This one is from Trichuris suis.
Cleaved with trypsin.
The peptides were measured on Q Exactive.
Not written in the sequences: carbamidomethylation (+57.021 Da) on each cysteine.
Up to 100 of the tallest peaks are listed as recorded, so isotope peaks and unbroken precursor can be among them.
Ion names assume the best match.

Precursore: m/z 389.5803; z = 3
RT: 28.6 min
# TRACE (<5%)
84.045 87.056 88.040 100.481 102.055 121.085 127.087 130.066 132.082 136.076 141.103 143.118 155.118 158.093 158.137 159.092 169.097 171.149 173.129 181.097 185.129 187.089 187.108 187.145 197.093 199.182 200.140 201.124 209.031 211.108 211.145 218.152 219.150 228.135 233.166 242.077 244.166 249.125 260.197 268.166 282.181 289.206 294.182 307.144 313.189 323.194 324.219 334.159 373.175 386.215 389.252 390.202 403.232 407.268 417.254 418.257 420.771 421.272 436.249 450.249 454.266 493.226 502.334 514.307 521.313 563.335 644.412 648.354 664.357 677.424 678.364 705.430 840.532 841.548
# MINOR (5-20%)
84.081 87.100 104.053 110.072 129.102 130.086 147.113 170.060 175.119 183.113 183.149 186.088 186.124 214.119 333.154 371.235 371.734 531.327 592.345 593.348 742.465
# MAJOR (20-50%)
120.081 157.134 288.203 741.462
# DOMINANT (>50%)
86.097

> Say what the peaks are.
K-NH3 immonium (84.081) | L/I immonium (86.097) | N immonium (87.056) | L/I immonium isotope (87.100) | D immonium (88.040) | y1-NH3 (158.093) | y1 (175.119) | a2 (200.140) | b2-NH3 (211.108) | b2 (228.135) | y2 (288.203) | y2 isotope (289.206) | int NVV (313.189) | y6++ (371.235) | y6++ isotope (371.734) | y3 (403.232) | y7++ (420.771) | y7++ isotope (421.272) | int PIKD (454.266) | y4 (531.327) | y5 (644.412) | y6 (741.462) | y6 isotope (742.465) | y7 (840.532)

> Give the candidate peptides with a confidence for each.
- INVVPIKDLR (confidence 99%)

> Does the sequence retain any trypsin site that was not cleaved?
The missed-cleavage count is 1, with no cut after K7.

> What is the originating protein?
Insulin-degrading enzyme (M513_00656, A0A085MMI4), residues 305 to 314; number of other genes with the same peptide: 1.